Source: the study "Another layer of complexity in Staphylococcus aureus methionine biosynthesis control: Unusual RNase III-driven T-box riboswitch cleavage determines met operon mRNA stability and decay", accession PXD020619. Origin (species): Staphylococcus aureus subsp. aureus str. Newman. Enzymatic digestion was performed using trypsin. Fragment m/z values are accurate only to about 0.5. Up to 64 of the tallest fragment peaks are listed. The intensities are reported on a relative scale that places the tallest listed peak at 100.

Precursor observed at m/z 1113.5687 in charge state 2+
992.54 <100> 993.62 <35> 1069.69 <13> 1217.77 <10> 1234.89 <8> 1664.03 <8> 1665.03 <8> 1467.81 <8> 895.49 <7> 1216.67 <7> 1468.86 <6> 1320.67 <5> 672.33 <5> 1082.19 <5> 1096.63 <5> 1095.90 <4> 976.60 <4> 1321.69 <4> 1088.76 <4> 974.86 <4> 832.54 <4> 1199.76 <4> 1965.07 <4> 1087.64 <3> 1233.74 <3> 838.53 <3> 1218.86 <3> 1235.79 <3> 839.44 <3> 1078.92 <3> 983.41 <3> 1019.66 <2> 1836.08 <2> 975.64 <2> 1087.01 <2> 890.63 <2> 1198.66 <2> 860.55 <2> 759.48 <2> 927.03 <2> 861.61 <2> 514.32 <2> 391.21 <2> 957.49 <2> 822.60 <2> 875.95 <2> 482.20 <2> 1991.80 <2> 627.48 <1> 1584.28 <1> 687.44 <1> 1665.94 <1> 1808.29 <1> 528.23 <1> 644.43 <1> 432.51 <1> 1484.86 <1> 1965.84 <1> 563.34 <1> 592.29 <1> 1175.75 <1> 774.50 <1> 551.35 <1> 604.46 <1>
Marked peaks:
627.48 y5
838.53 y7 +PN
895.49 y8 +G
992.54 y9 +P
1233.74 y11 +QI
1320.67 y12 +S
1664.03 y15 +PVF
832.54 y15^2+
563.34 b5
759.48 b7 +PV
1234.89 b11
1836.08 b17
1965.07 b18 +E
1087.64 y10-H2O
1088.76 y10-NH3
976.60 b9-NH3
1217.77 b11-NH3
1218.86 b11-NH3 isotope
1235.79 b11 isotope
1321.69 y12 isotope
1665.03 y15 isotope
Candidates:
  LFNTSPVFSQIPGPNHVESR (0.99)
Mods: none; Calculated monoisotopic mass: 2225.1229 Da; Precursor error: -0.0 ppm; Matched intensity: 56%; Cleavages seen: 10 of 19; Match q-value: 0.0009; Neutral mass: 2225.123 Da